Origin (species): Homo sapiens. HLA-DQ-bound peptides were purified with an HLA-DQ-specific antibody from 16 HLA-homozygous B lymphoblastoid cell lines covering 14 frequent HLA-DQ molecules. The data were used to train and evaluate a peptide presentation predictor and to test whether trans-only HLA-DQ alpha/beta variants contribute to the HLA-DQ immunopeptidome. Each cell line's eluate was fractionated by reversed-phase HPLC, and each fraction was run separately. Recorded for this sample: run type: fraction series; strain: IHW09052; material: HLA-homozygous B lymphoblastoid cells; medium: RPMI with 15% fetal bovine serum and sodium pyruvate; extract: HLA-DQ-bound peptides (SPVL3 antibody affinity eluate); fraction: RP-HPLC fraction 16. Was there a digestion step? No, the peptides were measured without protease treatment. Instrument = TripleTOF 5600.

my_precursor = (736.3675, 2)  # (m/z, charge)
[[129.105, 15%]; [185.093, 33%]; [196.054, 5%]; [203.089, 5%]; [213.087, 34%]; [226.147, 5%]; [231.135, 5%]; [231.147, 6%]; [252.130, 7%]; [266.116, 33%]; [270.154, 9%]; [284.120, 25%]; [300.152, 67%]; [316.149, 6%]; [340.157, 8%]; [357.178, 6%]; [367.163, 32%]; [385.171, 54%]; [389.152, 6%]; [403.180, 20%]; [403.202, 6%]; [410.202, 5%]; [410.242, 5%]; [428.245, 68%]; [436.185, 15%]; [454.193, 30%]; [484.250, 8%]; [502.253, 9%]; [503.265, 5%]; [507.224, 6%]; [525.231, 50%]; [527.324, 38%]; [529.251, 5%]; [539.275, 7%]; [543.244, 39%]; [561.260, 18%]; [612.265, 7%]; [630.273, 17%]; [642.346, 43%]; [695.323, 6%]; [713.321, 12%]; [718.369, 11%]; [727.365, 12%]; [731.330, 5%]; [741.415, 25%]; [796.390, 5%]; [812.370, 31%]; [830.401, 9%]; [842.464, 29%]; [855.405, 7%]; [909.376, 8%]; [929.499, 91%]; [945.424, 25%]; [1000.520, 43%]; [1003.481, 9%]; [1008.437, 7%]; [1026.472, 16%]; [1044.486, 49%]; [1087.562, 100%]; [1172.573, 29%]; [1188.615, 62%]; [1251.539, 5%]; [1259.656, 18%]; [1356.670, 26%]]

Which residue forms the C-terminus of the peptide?
P, that is, proline.

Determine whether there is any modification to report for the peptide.
No modifications to list.

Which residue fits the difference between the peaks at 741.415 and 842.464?
The gap amounts to 101.049; the matching residue is threonine (T) at residue mass 101.048.

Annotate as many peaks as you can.
ion	m/z
y3	300.152
y4	428.245
y5	527.324
y6	642.346
y7	741.415
y8	842.464
y9	929.499
y10	1000.520
y11	1087.562
y12	1188.615
y13	1259.656
b2	213.087
b3	284.120
b4	385.171
b6	543.244
b7	630.273
b8	731.330
b9	830.401
b10	945.424
b11	1044.486
b12	1172.573
b14	1356.670
y4-H2O	410.242
b3-H2O	266.116
b4-H2O	367.163
b5-H2O	454.193
b6-H2O	525.231
b7-H2O	612.265
b8-H2O	713.321
b9-H2O	812.370
b11-H2O	1026.472
a2	185.093
a4	357.178
precursor-H2O++	727.365
internal TVD	316.149
internal STVD	403.180

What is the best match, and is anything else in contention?
DPATSASTVDVKPSP (confidence 90%); else PDATSASTVDVKPSP (confidence 5%)
The peaks leave doubt about the order of one residue pair.

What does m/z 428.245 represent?
Identity of m/z 428.245: y4 - the last 4 residues (KPSP), charge 1+.